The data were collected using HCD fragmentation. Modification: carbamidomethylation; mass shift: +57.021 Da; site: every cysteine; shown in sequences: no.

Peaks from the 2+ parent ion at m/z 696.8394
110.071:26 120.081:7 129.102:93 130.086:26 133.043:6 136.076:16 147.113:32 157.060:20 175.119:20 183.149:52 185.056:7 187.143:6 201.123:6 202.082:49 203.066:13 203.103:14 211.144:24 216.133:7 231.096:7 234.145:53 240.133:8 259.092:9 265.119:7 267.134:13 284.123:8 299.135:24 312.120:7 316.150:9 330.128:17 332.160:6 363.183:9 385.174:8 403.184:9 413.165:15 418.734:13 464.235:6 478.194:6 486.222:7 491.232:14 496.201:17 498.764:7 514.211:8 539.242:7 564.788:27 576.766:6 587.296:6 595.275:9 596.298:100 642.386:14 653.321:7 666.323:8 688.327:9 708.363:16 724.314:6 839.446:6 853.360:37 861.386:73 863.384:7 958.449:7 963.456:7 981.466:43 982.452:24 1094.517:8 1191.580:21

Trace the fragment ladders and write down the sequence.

The precursor appears at m/z 696.8394 with charge 2+; its neutral mass is 1391.664 Da.

The y ladder begins at 19.018 (water plus a proton) and is read from the C-terminus:
y1 147.113: +128.095 = K
y2 234.145: +87.032 = S
y3 363.183: +129.038 = E
y4 464.235: +101.052 = T
y5 595.275: +131.040 = M
y6 724.314: +129.039 = E
y7 853.360: +129.046 = E
Difference between MH+ and the last y ion: 539.31 = a gap of unknown composition

b ladder as read from the N-terminus, with a proton (1.007) as the base:
b2 202.082: +201.075 = a gap that may be N + S (this step gives no order)
b3 299.135: +97.053 = P

Given the precursor mass, the b ion at 299.135 and the y ion at 853.360 break bonds that are 241.18 apart: a gap that may be K + L/I (this step gives no order)

Together the steps give <gap 201.075>P<gap 241.18>EEMTESK, with each open stretch written as its mass.

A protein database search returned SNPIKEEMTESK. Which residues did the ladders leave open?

The gap of 201.075 is SN, calculated 201.075.
The gap of 241.18 is IK, calculated 241.179.
Total: 1391.660 Da calculated, 1391.664 Da from the precursor.

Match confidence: 99%
Fragment annotation: 147.113: y1+, 234.145: y2+, 363.183: y3+, 464.235: y4+, 595.275: y5+, 724.314: y6+, 853.360: y7+, 491.232: y8++, 596.298: y10++, 653.321: y11++, 202.082: b2+, 299.135: b3+, 129.102: y1-H2O+, 130.086: y1-NH3+, 216.133: y2-H2O+, 587.296: y10-H2O++, 185.056: b2-NH3+, 688.327: parent-NH3++, 183.149: internal PI-CO, 203.103: internal TE-CO, 211.144: internal PI, 231.096: internal TE, 259.092: internal EE